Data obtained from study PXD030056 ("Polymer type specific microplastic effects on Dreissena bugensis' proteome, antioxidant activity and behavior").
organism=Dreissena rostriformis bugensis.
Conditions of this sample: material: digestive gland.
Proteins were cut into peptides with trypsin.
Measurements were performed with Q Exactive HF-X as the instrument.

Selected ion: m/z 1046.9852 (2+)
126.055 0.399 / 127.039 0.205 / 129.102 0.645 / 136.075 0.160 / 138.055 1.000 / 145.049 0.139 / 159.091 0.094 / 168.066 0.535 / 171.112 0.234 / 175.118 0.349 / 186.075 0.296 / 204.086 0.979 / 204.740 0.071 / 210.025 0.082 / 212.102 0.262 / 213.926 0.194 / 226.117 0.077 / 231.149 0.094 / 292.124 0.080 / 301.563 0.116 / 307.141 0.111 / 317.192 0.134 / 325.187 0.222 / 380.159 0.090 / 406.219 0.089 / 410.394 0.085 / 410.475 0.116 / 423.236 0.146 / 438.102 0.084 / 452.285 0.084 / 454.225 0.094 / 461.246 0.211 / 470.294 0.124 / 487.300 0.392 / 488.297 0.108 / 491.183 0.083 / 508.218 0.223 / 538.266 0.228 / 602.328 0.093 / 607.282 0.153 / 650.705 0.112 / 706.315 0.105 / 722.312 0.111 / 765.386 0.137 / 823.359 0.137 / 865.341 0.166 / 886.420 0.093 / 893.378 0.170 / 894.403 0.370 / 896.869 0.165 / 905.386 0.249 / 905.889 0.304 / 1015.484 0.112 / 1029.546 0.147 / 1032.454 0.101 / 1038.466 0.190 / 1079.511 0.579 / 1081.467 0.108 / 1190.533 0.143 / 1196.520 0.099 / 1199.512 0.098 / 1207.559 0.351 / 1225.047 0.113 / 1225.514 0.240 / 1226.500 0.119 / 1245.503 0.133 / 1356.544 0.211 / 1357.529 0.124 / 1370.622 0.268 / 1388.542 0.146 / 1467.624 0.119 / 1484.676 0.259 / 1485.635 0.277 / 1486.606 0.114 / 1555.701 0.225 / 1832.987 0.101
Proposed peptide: KFFDANYQGQEYDAVAAR
Confidence: very strong, 99%
Elemental formula: C94H133N25O30 | Error: -4.4 ppm | Intensity explained: 26% | Bonds covered: 11 of 17 | Neutral mass: 2091.956 Da | Residues whose order the peaks leave open: K1-F3, G9-E11, A14-V15
Peak assignments:
imm(Y)	136.08
y1	175.12
y3	317.19
b3-NH3	406.22
b3	423.24
y5	487.30
b4	538.27
y6	602.33
b6-NH3	706.32
y7	765.39
b7	886.42
precursor-NH3²⁺	1038.47
y10	1079.51
y11-NH3	1190.53
y11	1207.56
y12	1370.62
y13-NH3	1467.62
y13	1484.68
y14	1555.70